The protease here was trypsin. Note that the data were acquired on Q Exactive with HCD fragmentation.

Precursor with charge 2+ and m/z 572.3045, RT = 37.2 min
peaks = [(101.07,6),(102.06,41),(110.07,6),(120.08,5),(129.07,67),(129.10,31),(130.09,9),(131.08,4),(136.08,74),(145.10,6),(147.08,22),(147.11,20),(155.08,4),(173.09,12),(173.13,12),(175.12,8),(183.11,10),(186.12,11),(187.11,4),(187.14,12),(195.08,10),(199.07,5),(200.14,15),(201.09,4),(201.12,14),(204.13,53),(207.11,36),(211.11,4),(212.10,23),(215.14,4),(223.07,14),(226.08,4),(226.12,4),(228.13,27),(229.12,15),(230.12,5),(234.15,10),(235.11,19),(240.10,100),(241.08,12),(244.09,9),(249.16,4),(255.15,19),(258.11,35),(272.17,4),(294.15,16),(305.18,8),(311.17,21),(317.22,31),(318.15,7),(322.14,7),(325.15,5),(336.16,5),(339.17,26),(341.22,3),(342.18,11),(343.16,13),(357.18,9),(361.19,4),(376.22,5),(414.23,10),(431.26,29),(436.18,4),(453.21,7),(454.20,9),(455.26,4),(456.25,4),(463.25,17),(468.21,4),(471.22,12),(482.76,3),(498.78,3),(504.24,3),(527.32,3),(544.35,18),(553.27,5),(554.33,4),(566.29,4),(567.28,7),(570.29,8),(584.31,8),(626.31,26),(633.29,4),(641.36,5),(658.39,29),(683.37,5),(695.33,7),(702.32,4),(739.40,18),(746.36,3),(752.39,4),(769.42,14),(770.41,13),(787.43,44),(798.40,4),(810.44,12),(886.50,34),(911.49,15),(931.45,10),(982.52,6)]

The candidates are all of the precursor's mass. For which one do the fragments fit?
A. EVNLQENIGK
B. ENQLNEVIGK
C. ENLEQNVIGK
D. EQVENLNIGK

(D)
For the b and y ions, the match counts are 8 for A, 4 for B, 7 for C and 10 for D.

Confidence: secure, 99%
Annotated peaks:
147.11	y1 +K
204.13	y2 +G
317.22	y3 +I
431.26	y4 +N
544.35	y5 +L
658.39	y6 +N
787.43	y7 +E
886.50	y8 +V
258.11	b2 +EQ
357.18	b3 +V
129.10	y1-H2O
130.09	y1-NH3
186.12	y2-H2O
187.11	y2-NH3
414.23	y4-NH3
527.32	y5-NH3
641.36	y6-NH3
769.42	y7-H2O
770.41	y7-NH3
498.78	y9-H2O++
240.10	b2-H2O
241.08	b2-NH3
339.17	b3-H2O
468.21	b4-H2O
695.33	b6-H2O
102.06	a1
230.12	a2
325.15	internal-VEN-H2O
341.22	internal-LNI
342.18	internal-NLN
343.16	internal-VEN
455.26	internal-NLNI
471.22	internal-QVEN
101.07	Q immonium